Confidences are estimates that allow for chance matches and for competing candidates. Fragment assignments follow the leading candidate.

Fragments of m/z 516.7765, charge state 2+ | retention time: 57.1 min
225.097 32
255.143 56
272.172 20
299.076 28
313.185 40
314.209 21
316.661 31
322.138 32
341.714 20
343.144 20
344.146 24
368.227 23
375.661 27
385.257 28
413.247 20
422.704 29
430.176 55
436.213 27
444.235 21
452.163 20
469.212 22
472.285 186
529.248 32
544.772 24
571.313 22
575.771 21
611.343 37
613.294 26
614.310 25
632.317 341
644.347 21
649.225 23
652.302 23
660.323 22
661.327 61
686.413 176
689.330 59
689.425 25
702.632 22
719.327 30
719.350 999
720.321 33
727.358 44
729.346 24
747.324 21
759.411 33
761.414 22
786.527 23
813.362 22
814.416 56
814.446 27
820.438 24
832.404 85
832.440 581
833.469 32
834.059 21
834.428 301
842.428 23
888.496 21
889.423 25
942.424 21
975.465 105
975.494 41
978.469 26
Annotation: y2 (272.172); y3 (385.257); y4 (472.285); y5 (632.317); y5^2+ (316.661); y6 (719.350); y7 (832.440); b3 (314.209); y2-NH3 (255.143); y3-NH3 (368.227); y5-H2O (614.310); y7-H2O (814.416)
Candidate peptides:
1. SIISC(cam)SLPR, 0.99
Mods: carbamidomethylation on C5; Chemical formula: C43H77N13O14S; Calculated mass: 1031.5434 Da; From protein: Amino-acid acetyltransferase, mitochondrial (arg6, O94330); Residues: 308-316; Taxon: Schizosaccharomyces pombe

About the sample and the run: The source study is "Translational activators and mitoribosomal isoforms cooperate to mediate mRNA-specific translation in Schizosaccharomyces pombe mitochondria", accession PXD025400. The specimen is from Schizosaccharomyces pombe 927. Sample details: material: mitochondria; extract: anti-cMyc immunoprecipitate. The proteins were cleaved with trypsin. Data acquired on timsTOF Pro.